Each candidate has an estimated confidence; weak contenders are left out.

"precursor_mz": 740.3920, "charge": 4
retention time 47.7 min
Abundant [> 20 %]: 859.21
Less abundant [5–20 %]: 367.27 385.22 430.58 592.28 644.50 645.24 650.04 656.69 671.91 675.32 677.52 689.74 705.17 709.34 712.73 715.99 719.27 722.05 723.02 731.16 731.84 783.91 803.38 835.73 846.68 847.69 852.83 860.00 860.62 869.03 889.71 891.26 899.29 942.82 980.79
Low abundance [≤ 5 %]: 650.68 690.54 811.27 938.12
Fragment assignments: {"592.28": "y5", "705.17": "y6 +I", "859.21": "y8 +PG", "385.22": "b4", "891.26": "b10", "942.82": "b19²⁺", "719.27": "b8-H2O"}
What it could be:
1. SPSLPAPSPGWTSSPKPPLQSPGIPPNHK | fairly confident
Modified residues: none
Precursor mass error: -0.4 ppm
Bond coverage: 6 of 28
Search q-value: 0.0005
Measured neutral mass: 2957.539 Da
Stretches of unproven order: S1-L4, P5-G10, W11-L19, Q20-S21, P22-G23, P25-K29

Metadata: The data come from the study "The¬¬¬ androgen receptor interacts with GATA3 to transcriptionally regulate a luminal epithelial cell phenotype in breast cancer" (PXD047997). Sample organism: Homo sapiens. Sample conditions: material: breast cancer cell line chromatin; extract: chromatin immunoprecipitation (RIME). Protein digestion was performed with trypsin. Measured on LTQ Orbitrap Velos (CID). Expect fragment mass errors of up to 0.5 m/z.